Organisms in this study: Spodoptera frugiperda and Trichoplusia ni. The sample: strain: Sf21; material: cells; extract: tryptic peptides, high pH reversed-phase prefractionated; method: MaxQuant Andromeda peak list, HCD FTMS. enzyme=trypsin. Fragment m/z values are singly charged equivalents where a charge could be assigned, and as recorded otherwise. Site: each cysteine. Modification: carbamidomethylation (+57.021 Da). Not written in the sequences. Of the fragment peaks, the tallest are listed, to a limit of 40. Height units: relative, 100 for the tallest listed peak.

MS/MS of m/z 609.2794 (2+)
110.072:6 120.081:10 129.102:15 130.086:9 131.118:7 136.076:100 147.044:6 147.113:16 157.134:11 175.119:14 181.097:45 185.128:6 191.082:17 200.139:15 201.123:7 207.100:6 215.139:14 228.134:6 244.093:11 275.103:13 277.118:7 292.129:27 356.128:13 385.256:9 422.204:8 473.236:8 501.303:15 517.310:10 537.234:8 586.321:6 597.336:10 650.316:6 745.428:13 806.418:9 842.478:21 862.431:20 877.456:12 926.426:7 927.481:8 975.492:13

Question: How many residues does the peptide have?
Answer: 9 residues long.

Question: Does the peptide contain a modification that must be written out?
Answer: Yes, specifically oxidation on M7.

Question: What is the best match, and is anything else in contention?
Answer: YQFEIDM[Oxidation]QK (confidence 99%)

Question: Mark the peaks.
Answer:
mz,ion
120.081,imm F
129.102,y1-H2O
130.086,y1-NH3
136.076,imm Y
147.113,y1
275.103,b2-NH3
292.129,b2
422.204,y3
473.236,y4-CH4SO
537.234,y4
586.321,y5-CH4SO
650.316,y5
862.431,y7-CH4SO
926.426,y7

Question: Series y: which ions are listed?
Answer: y1, y3, y4, y5 and y7.

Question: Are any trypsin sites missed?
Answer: The peptide contains none.

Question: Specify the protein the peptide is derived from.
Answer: PIH1 domain-containing protein 1 (SFRICE_004236, A0A2H1VKG8, Spodoptera frugiperda), residues 155 to 163; the same sequence is also encoded elsewhere (other genes: 1).

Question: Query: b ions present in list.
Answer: b2.